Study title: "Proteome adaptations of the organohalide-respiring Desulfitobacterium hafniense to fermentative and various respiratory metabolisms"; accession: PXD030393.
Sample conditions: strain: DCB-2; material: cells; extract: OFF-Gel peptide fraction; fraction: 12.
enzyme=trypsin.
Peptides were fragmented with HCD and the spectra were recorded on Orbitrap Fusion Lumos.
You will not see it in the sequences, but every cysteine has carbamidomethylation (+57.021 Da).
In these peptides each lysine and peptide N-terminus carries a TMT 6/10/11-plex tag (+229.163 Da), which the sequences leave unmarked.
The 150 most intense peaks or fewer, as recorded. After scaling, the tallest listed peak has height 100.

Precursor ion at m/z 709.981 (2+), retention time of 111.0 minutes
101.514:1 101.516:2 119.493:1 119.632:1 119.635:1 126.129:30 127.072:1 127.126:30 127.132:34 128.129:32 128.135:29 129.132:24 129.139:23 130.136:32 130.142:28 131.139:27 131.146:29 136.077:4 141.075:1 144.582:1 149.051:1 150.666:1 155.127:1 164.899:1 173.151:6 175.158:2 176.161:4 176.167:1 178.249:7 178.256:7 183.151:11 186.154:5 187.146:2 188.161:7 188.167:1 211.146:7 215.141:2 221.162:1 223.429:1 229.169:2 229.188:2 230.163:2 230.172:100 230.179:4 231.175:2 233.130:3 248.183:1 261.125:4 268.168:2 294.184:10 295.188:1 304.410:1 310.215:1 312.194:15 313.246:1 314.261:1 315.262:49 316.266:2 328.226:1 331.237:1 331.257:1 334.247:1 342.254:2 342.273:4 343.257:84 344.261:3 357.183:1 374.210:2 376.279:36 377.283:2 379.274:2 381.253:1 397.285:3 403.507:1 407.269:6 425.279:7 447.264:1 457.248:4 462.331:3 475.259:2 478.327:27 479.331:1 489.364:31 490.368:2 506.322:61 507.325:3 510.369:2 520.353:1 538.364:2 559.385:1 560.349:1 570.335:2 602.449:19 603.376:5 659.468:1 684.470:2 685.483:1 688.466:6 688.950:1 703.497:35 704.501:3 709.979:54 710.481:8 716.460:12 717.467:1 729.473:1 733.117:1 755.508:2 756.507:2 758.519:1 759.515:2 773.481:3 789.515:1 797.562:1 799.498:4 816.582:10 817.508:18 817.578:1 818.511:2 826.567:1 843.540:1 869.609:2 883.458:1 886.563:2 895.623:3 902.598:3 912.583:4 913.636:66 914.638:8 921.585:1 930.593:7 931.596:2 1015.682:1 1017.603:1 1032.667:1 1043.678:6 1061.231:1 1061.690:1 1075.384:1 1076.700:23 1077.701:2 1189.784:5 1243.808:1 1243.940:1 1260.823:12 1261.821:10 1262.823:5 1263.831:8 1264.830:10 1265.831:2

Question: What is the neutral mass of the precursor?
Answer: 1417.947 Da, from (m/z − 1.00728) × 2.

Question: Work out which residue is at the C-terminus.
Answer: Lysine, K.

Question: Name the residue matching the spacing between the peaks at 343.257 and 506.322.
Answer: A difference of 163.065 is observed; it matches tyrosine (Y), residue mass 163.063.

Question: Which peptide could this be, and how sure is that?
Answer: LYPITILK, probability 99%

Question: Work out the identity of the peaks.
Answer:
reporter: 126.13
reporter: 127.13
reporter: 127.13
reporter: 128.13
reporter: 128.14
reporter: 129.13
reporter: 129.14
reporter: 130.14
reporter: 130.14
reporter: 131.14
reporter: 131.15
immonium Y: 136.08
internal PI-CO: 183.15
internal IT-CO: 187.15
internal PI: 211.15
internal IT: 215.14
intact tag: 230.17
intact tag 13C: 231.18
internal YP-CO: 233.13
internal YP: 261.13
internal PIT-H2O: 294.18
internal PIT-H2O 13C: 295.19
internal ITI-H2O: 310.22
internal PIT: 312.19
a1: 315.26
a1 13C: 316.27
internal ITI: 328.23
b1: 343.26
b1 13C: 344.26
internal YPI: 374.21
y1: 376.28
y1 13C: 377.28
internal PITI: 425.28
internal YPIT: 475.26
a2: 478.33
a2 13C: 479.33
y2: 489.36
y2 13C: 490.37
b2: 506.32
b2 13C: 507.33
internal PITIL: 538.36
y3: 602.45
b3: 603.38
y4-H2O: 685.48
a4: 688.47
y4: 703.50
y4 13C: 704.50
precursor 2+: 709.98
precursor 2+ 13C: 710.48
b4: 716.46
b4 13C: 717.47
a5: 789.52
b5-H2O: 799.50
y5: 816.58
b5: 817.51
y5 13C: 817.58
b5 13C: 818.51
y6-H2O: 895.62
a6: 902.60
b6-H2O: 912.58
y6: 913.64
y6 13C: 914.64
b6: 930.59
b6 13C: 931.60
a7: 1015.68
b7: 1043.68
y7: 1076.70
y7 13C: 1077.70

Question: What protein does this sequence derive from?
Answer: DNA mismatch repair protein MutL (mutL, B8FWE6), residues 281 to 288.